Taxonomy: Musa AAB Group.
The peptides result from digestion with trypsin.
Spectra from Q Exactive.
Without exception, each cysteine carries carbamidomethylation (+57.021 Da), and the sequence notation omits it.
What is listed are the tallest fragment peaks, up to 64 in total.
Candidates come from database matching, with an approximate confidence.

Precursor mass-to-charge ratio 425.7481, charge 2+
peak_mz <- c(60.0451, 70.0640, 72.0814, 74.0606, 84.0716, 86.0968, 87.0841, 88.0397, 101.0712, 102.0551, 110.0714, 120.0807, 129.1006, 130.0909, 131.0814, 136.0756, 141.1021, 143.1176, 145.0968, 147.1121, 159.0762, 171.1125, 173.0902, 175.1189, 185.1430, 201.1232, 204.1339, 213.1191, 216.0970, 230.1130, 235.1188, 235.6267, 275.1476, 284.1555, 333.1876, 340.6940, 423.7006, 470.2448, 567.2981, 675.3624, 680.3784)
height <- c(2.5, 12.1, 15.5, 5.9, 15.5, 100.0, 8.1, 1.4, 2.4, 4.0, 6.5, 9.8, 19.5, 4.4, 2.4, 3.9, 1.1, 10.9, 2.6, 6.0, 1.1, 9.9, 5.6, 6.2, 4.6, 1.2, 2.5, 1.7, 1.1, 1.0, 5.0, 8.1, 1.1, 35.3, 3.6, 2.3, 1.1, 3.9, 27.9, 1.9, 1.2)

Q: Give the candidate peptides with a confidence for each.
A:
1. GLIPHSAR, 95%

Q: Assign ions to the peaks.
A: 60.0451 -> immonium S, 70.0640 -> immonium P, 86.0968 -> immonium L/I, 110.0714 -> immonium H, 131.0814 -> internal-SA-CO, 143.1176 -> a2+, 159.0762 -> internal-SA, 171.1125 -> b2+, 175.1189 -> y1+, 235.1188 -> internal-PH, 235.6267 -> y4++, 275.1476 -> y5-H2O++, 284.1555 -> y5++, 333.1876 -> y3+, 340.6940 -> y6++, 470.2448 -> y4+, 567.2981 -> y5+, 680.3784 -> y6+